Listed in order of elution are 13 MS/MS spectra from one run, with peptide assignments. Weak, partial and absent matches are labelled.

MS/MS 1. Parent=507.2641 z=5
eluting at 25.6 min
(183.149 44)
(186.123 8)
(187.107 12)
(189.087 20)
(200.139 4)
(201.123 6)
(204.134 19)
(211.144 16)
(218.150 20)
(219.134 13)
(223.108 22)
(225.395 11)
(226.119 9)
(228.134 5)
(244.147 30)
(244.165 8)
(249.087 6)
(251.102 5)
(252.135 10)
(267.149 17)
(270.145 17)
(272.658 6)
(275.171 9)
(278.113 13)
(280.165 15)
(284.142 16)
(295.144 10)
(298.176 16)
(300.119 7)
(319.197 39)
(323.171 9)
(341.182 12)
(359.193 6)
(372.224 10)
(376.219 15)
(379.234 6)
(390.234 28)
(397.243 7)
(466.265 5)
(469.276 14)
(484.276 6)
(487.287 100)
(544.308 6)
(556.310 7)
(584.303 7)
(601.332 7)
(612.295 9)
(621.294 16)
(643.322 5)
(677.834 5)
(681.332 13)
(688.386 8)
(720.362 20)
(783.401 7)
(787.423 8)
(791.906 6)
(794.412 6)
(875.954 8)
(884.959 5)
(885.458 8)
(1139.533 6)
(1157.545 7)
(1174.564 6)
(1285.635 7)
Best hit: TSETKH(cam)DTSLKPISVSYNPATAK
Probability: 20%
Other possibilities: TSETK(cam)HDTSLKPISVSYNPATAK (prob. 10%)
Same sequence; the site is what is uncertain.
Measured neutral mass: 2531.284 Da
Annotation (top candidate):
- 183.15: int(PI-28)
- 187.11: y4-17^2+
- 189.09: b2
- 200.14: y2-18
- 201.12: y2-17
- 211.14: int(PI)
- 218.15: y2
- 223.11: int(SY-28)
- 244.15: y5^2+
- 251.10: int(SY)
- 252.14: int(PAT-18)
- 270.15: int(PAT)
- 278.11: int(YN)
- 280.17: int(PIS-18)
- 298.18: int(PIS)
- 300.12: b3-18
- 319.20: y3
- 341.18: int(PATA)
- 359.19: int(ETK)
- 372.22: y4-18
- 390.23: y4
- 397.24: int(PISV)
- 469.28: y5-18
- 484.28: int(PISVS)
- 487.29: y5
- 584.30: y6-17
- 601.33: y6
- 643.32: b11^2+
- 688.39: y13^2+
- 783.40: b14-17^2+
- 791.91: b14^2+
- 875.95: b16-18^2+
- 884.96: b16^2+
- 885.46: b16^2+ M+1
- 1139.53: b10-18
- 1157.55: b10
- 1285.64: b11

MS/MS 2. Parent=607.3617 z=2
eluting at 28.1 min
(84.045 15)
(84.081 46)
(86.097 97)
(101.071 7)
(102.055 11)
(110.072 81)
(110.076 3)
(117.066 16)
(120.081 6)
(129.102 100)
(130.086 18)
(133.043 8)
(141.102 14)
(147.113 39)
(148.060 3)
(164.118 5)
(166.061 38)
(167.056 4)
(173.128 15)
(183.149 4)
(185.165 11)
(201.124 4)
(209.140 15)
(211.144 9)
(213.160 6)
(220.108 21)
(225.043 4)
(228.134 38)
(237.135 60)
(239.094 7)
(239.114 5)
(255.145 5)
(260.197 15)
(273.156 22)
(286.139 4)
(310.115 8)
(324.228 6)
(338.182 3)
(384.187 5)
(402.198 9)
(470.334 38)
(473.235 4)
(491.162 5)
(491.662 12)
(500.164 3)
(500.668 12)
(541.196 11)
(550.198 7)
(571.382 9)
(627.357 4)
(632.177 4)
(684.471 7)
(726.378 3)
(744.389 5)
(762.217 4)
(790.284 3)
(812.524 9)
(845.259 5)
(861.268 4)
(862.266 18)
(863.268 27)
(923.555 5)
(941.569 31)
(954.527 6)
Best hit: (cam)-SKEQLTPLIK
Probability: 40%
Other possibilities: SK(cam)EQLTPLIK (prob. 30%)
Same sequence; the site is what is uncertain.
Measured neutral mass: 1212.709 Da
Annotation (top candidate):
- 84.05: Imm-E-18
- 84.08: Imm-K-17
- 86.10: Imm-L/I
- 101.07: Imm-Q
- 102.06: Imm-E
- 117.07: a1
- 129.10: y1-18
- 130.09: y1-17
- 147.11: y1
- 255.15: b2-18
- 260.20: y2
- 273.16: b2
- 324.23: int(PLI)
- 384.19: b3-18
- 402.20: b3
- 470.33: y4
- 571.38: y5
- 684.47: y6
- 726.38: b6-18
- 744.39: b6
- 812.52: y7
- 923.56: y8-18
- 941.57: y8
- 954.53: b8

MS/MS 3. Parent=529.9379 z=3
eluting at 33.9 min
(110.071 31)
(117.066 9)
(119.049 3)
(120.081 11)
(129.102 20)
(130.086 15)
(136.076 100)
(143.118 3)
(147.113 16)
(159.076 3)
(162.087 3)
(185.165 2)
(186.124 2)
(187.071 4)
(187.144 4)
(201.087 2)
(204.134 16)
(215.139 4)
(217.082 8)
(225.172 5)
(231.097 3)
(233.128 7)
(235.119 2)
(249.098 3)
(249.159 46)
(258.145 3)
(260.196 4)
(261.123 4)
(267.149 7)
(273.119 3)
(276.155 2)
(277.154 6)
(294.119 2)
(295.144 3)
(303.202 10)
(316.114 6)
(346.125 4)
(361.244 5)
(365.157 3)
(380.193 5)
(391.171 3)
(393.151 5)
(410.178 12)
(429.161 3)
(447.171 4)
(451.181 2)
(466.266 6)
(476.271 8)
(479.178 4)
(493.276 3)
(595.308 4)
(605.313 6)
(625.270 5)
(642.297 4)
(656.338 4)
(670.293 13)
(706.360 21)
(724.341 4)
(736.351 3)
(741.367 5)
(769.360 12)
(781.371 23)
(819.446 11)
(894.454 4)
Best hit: (cam)-SQHPYVLTEDTLK
Probability: 70%
Measured neutral mass: 1586.792 Da
Annotation:
- 110.07: Imm-H
- 117.07: a1
- 129.10: y1-18
- 130.09: y1-17
- 136.08: Imm-Y
- 147.11: y1
- 187.14: int(LT-28)
- 215.14: int(LT)
- 217.08: int(DT)
- 231.10: int(TE)
- 233.13: int(PY-28)
- 235.12: int(HP)
- 260.20: y2
- 261.12: int(PY)
- 273.12: b2
- 346.13: int(TED)
- 361.24: y3
- 393.15: b3-17
- 410.18: b3
- 447.17: int(TEDT)
- 476.27: y4
- 605.31: y5
- 642.30: a5
- 670.29: b5
- 706.36: y6
- 741.37: a6
- 769.36: b6
- 819.45: y7

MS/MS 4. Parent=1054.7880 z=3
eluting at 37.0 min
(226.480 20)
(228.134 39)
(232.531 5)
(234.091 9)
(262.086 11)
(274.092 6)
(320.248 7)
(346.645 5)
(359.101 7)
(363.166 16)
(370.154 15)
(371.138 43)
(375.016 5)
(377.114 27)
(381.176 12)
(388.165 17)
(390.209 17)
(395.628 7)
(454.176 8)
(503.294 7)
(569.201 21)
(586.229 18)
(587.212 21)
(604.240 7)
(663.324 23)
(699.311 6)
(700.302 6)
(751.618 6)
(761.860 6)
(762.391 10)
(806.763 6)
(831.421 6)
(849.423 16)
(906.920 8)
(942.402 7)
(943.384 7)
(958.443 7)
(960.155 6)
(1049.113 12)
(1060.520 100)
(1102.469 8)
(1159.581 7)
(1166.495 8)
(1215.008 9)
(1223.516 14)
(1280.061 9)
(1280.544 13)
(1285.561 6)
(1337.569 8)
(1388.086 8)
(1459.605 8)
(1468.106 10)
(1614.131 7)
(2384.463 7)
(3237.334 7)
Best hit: QVC(cam)TDINEC(cam)ETGQH(cam)NC(cam)VPNSVC(cam)INTR
Probability: 70%
Measured neutral mass: 3161.342 Da
Annotation:
- 228.13: b2
- 234.09: int(C(cam)T-28)
- 262.09: int(C(cam)T)
- 359.10: int(C(cam)TD-18)
- 370.15: b3-18
- 371.14: b3-17
- 377.11: int(C(cam)TD)
- 388.17: b3
- 390.21: y3
- 503.29: y4
- 586.23: b5-18
- 587.21: b5-17
- 604.24: b5
- 663.32: y5
- 699.31: b6-18
- 700.30: b6-17
- 762.39: y6
- 831.42: y7-18
- 849.42: y7
- 906.92: y15^2+
- 942.40: b8-18
- 943.38: b8-17
- 1049.11: p-17^3+
- 1060.52: y9
- 1159.58: y10
- 1166.50: y19^2+
- 1215.01: y20-17^2+
- 1223.52: y20^2+
- 1280.06: y21^2+
- 1337.57: y22^2+
- 1388.09: y23^2+
- 1459.61: y24-17^2+
- 1468.11: y24^2+

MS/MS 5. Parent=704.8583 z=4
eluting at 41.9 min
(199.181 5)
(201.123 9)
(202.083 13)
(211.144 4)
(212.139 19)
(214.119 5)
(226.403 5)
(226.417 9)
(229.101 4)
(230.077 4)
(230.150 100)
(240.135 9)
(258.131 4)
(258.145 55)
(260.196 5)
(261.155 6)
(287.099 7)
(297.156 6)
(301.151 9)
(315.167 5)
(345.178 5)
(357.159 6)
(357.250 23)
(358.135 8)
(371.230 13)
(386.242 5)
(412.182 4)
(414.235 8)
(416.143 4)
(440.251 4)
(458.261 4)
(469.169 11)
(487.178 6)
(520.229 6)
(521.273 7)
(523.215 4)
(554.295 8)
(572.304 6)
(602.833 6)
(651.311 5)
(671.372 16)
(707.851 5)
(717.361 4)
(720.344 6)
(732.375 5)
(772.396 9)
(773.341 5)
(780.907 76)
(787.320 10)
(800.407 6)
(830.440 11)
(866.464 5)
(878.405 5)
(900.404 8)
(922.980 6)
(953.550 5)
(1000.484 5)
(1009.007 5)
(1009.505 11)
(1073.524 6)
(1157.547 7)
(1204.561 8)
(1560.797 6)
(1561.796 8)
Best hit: (cam)-SLLSNVEGDNAVPMQHNNRPTQPLK
Probability: 70%
Measured neutral mass: 2815.404 Da
Annotation:
- 201.12: int(LS)
- 202.08: int(SN)
- 211.14: int(PL)
- 214.12: int(NV)
- 229.10: int(PM)
- 230.08: int(DN)
- 230.15: a2
- 240.14: b2-18
- 258.15: b2
- 260.20: y2
- 287.10: int(GDN)
- 297.16: int(LSN-18)
- 301.15: int(SNV)
- 315.17: int(LSN)
- 357.16: int(PMQ)
- 357.25: y3
- 358.14: int(GDNA)
- 371.23: b3
- 414.24: int(LSNV)
- 416.14: int(EGDN)
- 440.25: b4-18
- 458.26: b4
- 554.30: b5-18
- 572.30: b5
- 602.83: y10^2+
- 671.37: b6
- 732.38: y12^2+
- 772.40: y13-17^2+
- 780.91: y13^2+
- 800.41: b7
- 830.44: y14^2+
- 922.98: y16^2+
- 953.55: y8
- 1000.48: y18-17^2+
- 1009.01: y18^2+
- 1009.51: y18^2+ M+1
- 1073.52: y19^2+
- 1157.55: b11
- 1560.80: y13
- 1561.80: y13 M+1

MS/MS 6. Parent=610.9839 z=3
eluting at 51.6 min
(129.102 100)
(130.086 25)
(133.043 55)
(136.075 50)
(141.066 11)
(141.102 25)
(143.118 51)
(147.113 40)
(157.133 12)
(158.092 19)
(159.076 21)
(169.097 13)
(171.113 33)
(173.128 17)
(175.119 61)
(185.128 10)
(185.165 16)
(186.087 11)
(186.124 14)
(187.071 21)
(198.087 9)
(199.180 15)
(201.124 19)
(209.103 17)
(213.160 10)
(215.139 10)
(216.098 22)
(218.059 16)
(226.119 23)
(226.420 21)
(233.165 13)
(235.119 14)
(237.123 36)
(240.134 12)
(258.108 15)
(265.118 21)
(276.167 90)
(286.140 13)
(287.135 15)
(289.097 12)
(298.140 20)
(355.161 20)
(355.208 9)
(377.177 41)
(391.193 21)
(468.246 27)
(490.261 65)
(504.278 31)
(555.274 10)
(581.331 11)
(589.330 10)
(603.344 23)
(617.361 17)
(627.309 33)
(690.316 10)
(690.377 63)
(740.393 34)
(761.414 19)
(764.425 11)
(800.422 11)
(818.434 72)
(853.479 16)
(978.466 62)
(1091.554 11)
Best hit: (cam)-KSPQELLC(cam)GASLISDR
Probability: 55%
Other possibilities: K(cam)SPQELLC(cam)GASLISDR (prob. 15%); KSPQE(cam)LLC(cam)GASLISDR (prob. 5%)
Same sequence; the site is what is uncertain.
Measured neutral mass: 1829.930 Da
Annotation (top candidate):
- 133.04: Imm-C(cam)
- 158.09: y1-17
- 175.12: y1
- 186.12: b1
- 198.09: int(GAS-18)
- 216.10: int(GAS)
- 237.12: y4-17^2+
- 289.10: int(C(cam)GA)
- 355.16: int(PQE)
- 377.18: y3
- 468.25: int(PQEL)
- 490.26: y4
- 581.33: int(PQELL)
- 603.34: y5
- 627.31: b5
- 690.38: y6
- 740.39: b6
- 761.41: y7
- 800.42: y8-18
- 818.43: y8
- 853.48: b7
- 978.47: y9
- 1091.55: y10

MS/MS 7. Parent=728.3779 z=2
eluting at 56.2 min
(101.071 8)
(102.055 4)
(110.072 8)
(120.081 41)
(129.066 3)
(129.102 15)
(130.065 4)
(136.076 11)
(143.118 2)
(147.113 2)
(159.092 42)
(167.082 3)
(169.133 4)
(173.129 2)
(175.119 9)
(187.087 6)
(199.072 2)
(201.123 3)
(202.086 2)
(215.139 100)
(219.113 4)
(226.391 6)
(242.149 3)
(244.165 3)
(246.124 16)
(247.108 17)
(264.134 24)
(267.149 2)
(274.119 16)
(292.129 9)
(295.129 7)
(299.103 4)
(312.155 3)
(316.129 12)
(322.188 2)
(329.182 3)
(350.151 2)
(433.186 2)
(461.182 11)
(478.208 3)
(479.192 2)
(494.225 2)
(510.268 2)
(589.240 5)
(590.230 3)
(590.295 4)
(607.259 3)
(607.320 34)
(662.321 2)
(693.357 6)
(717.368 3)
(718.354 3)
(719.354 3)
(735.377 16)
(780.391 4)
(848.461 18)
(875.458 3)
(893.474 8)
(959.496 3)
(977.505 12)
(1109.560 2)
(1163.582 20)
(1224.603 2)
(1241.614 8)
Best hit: KASYSGVSLFSNPV
Probability: 85%
Theoretical neutral mass: 1454.7405 Da
Precursor mass error: +0.5 ppm
Protein's organism: Homo sapiens
Measured neutral mass: 1454.741 Da
Annotation:
- 120.08: Imm-F
- 136.08: Imm-Y
- 215.14: y2
- 312.16: y3-17
- 329.18: y3
- 693.36: b7
- 780.39: b8
- 875.46: b9-18
- 893.47: b9
- 1109.56: b11-18
- 1241.61: b12

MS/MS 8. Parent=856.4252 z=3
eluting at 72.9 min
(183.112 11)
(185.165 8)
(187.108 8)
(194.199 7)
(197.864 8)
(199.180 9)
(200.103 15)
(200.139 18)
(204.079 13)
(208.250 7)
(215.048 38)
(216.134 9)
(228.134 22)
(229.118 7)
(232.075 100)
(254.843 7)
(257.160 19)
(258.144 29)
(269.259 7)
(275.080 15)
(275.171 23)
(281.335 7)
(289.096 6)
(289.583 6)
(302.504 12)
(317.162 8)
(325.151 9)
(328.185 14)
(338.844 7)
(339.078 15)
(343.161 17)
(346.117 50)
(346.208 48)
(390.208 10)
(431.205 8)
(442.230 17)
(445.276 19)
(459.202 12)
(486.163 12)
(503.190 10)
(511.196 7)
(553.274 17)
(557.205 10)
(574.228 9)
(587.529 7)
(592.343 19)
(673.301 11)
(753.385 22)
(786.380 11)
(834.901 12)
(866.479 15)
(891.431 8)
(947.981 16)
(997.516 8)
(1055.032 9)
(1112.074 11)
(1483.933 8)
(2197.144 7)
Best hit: AC(cam)NLDVILGFDGSRDQN(deam)VFVAQK
Probability: 75%
Other possibilities: AC(cam)NLDVILGFDGSRDQ(deam)NVFVAQK (prob. 20%)
Same sequence; the site is what is uncertain.
Protein's organism: Homo sapiens
Measured neutral mass: 2566.254 Da
Annotation (top candidate):
- 200.10: int(AQ)
- 200.14: int(NL-28)
- 204.08: a2
- 228.13: int(NL)
- 229.12: int(LD)
- 232.08: b2
- 257.16: y2-18
- 258.14: y2-17
- 275.08: int(C(cam)N)
- 275.17: y2
- 328.19: int(LDV)
- 343.16: int(NLD)
- 346.12: b3
- 346.21: y3
- 431.21: a4
- 442.23: int(NLDV)
- 445.28: y4
- 459.20: b4
- 503.19: int(C(cam)NLD)
- 557.21: b5-17
- 574.23: b5
- 592.34: y5
- 673.30: b6
- 786.38: b7
- 834.90: y15^2+
- 947.98: y17^2+
- 997.52: y18^2+
- 1055.03: y19^2+

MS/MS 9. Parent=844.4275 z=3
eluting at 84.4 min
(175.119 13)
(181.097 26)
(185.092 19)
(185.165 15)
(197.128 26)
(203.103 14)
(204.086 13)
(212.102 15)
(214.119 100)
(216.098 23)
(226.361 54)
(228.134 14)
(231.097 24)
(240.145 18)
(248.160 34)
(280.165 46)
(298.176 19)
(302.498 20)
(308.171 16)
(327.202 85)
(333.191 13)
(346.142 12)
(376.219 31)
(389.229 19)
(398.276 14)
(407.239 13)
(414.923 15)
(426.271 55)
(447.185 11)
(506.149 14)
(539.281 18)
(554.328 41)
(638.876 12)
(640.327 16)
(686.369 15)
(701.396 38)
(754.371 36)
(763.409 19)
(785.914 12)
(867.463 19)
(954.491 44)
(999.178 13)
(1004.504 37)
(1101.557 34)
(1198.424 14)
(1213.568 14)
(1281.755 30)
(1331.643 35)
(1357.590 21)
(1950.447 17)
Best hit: (cam)-VGLVQFSDTPVTEFSLNTYQTK
Probability: 75%
Measured neutral mass: 2530.261 Da
Annotation:
- 197.13: int(PV)
- 203.10: int(TE-28)
- 214.12: b2
- 216.10: int(NT)
- 228.13: int(VQ)
- 231.10: int(TE)
- 248.16: y2
- 280.17: int(TPV-18)
- 298.18: int(TPV)
- 327.20: b3
- 376.22: y3
- 398.28: a4
- 426.27: b4
- 539.28: y4
- 554.33: b5
- 640.33: y5
- 701.40: b6
- 754.37: y6
- 867.46: y7
- 954.49: y8
- 1004.50: b9
- 1101.56: b10
- 1213.57: y10-17
- 1331.64: y11

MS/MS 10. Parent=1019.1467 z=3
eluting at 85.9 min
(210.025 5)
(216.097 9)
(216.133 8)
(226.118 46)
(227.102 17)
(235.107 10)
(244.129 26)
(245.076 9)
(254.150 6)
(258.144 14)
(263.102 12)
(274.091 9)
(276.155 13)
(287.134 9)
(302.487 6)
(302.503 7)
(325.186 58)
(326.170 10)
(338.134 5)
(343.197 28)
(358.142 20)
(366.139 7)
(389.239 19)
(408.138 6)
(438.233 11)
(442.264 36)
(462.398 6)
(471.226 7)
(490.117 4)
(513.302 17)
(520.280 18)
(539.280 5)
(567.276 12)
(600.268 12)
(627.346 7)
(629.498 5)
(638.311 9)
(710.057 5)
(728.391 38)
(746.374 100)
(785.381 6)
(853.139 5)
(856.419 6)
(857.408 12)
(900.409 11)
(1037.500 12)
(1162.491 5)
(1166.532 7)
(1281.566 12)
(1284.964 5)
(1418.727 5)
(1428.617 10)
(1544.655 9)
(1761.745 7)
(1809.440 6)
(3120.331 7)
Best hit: (cam)-VSVVANTPSGPVEAFDFDEYQPEMLEK
Probability: 75%
Measured neutral mass: 3054.418 Da
Annotation:
- 216.10: int(NT)
- 216.13: a2
- 226.12: b2-18
- 227.10: int(PE)
- 235.11: int(FD-28)
- 244.13: b2
- 245.08: int(DE)
- 254.15: int(GPV)
- 258.14: y2-18
- 263.10: int(FD)
- 276.16: y2
- 287.13: int(ANT)
- 325.19: b3-18
- 326.17: int(PVE)
- 343.20: b3
- 358.14: int(PEM)
- 389.24: y3
- 408.14: int(DEY)
- 438.23: int(PSGPV)
- 442.26: b4
- 471.23: int(PEML)
- 513.30: b5
- 520.28: y4
- 567.28: int(PSGPVE)
- 600.27: int(PEMLE)
- 627.35: b6
- 728.39: b7
- 746.37: y6
- 856.42: y7-18
- 857.41: y7-17
- 1037.50: y8
- 1166.53: y9
- 1281.57: y10
- 1428.62: y11
- 1761.75: y14

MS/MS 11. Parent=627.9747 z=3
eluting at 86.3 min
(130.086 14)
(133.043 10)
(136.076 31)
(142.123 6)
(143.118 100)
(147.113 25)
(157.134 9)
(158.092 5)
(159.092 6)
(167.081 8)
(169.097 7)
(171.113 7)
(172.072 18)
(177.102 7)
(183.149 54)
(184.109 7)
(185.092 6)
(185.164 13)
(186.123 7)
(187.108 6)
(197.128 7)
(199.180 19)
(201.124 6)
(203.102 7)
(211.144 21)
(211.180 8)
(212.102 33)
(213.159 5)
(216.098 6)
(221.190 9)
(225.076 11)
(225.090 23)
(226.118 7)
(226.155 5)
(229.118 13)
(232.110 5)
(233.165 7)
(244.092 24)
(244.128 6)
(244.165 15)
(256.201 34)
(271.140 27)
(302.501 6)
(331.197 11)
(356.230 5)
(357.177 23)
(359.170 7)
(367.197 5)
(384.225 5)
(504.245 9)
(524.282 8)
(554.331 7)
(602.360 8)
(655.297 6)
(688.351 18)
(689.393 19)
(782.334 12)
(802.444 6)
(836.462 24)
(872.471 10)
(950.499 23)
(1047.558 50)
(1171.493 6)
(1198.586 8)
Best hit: (cam)-ADLFYDVEALDLESPK
Probability: 70%
Measured neutral mass: 1880.902 Da
Annotation:
- 130.09: y1-17
- 136.08: Imm-Y
- 147.11: y1
- 216.10: a2
- 226.16: y2-18
- 244.09: b2
- 244.17: y2
- 331.20: y3
- 357.18: b3
- 504.25: b4
- 688.35: y6
- 782.33: b6
- 872.47: y8
- 1198.59: y11-17

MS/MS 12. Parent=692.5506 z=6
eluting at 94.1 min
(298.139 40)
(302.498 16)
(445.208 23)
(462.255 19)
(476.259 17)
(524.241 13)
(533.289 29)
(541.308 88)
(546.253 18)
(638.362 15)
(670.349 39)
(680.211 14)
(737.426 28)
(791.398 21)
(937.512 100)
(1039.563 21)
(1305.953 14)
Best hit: (cam)-LRVDPVNFKLLSHC(cam)LLVTLAAHLPAEFTPAVHASLDK
Probability: 35%
Measured neutral mass: 4149.260 Da
Annotation:
- 298.14: int(PAE)
- 445.21: int(PAEF)
- 462.26: y4
- 476.26: int(PAVHA)
- 533.29: y5
- 541.31: b4
- 546.25: int(PAEFT)
- 638.36: b5
- 670.35: y6
- 737.43: b6
- 937.51: y9

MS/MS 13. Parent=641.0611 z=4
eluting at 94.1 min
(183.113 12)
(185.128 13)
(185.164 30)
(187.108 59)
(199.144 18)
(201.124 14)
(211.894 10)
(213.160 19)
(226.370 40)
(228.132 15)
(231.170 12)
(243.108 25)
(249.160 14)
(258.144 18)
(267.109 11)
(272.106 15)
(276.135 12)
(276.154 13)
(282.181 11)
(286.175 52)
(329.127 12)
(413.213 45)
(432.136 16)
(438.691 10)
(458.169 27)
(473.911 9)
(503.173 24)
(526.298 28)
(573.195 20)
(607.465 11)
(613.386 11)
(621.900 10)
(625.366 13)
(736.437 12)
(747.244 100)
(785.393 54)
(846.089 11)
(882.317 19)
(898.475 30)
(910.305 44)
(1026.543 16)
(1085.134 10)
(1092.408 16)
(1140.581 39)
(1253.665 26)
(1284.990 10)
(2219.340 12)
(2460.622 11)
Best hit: (carb)-MPC(cam)AEDYLSVVLNQLC(cam)VLHEK
Probability: 85%
Theoretical neutral mass: 2560.2124 Da
Precursor mass error: +1.1 ppm
Protein's organism: Homo sapiens
Measured neutral mass: 2560.215 Da
Annotation:
- 183.11: int(LS-18)
- 185.16: int(VL-28)
- 187.11: int(SV)
- 199.14: int(VV)
- 201.12: int(LS)
- 213.16: int(VL)
- 228.13: int(LN)
- 243.11: int(NQ)
- 258.14: y2-18
- 267.11: int(HE)
- 272.11: b2
- 276.15: y2
- 286.18: int(SVV)
- 329.13: int(PC(cam)A)
- 413.21: y3
- 432.14: b3
- 458.17: int(PC(cam)AE)
- 503.17: b4
- 526.30: y4
- 573.20: int(PC(cam)AED)
- 625.37: y5
- 747.24: b6
- 785.39: y6
- 898.48: y7
- 910.31: b7
- 1026.54: y8
- 1092.41: b9-18
- 1140.58: y9
- 1253.67: y10

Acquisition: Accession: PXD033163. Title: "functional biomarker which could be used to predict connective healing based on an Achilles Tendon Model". The sample derives from Homo sapiens. Tendon biopsies from patients with acute Achilles tendon rupture taken during surgical repair were profiled by label-free proteomics to find proteins prognostic of good versus poor 1-year patient-reported and functional outcome. The candidate eEF2 was then studied by gene silencing in fibroblasts. Conditions of this sample: material: Achilles tendon biopsy; clinical group: acute Achilles tendon rupture; method: C18 nanoLC, Q Exactive HF, data-dependent HCD. Peptides were produced with trypsin as the protease. Fragmentation = HCD.